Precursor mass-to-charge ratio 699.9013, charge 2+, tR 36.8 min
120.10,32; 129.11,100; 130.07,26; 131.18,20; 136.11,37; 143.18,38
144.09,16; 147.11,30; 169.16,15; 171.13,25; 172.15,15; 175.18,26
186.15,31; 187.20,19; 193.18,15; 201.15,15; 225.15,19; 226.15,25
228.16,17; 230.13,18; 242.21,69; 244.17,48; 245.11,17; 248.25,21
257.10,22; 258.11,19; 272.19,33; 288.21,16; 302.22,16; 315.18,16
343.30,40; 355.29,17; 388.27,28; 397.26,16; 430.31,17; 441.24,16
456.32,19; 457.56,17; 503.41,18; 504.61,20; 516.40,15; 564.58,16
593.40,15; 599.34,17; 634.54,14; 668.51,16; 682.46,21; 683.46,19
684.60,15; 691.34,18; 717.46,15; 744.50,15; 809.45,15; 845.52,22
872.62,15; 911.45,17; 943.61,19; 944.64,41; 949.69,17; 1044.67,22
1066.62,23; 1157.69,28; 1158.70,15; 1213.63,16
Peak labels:
129.11,y1-18
147.11,y1
225.15,b2-17
226.15,y2-18
242.21,b2
244.17,y2
343.30,y3
355.29,b3
430.31,y4
456.32,b4
744.50,y7
872.62,y8
943.61,y9
1044.67,y10
1157.69,y11
1158.70,y11 isotope
Top hit: LQLTAQSQVSVPK, probability 99%
PTMs: none; Calculated mass: 1397.7878 Da; Share of listed intensity explained: 34%; Bond coverage: 9 of 12; Protein: Menin (A0A913XBH8); Residues: 474-486; Measured neutral mass: 1397.788 Da

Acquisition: The sample was sourced from Exaiptasia diaphana. Experimental condition: material: host tissue fraction (symbionts removed). Proteolytic enzyme: trypsin. Fragmentation: HCD; instrument: Orbitrap Fusion Lumos. Expect fragment mass errors of up to 0.5 m/z.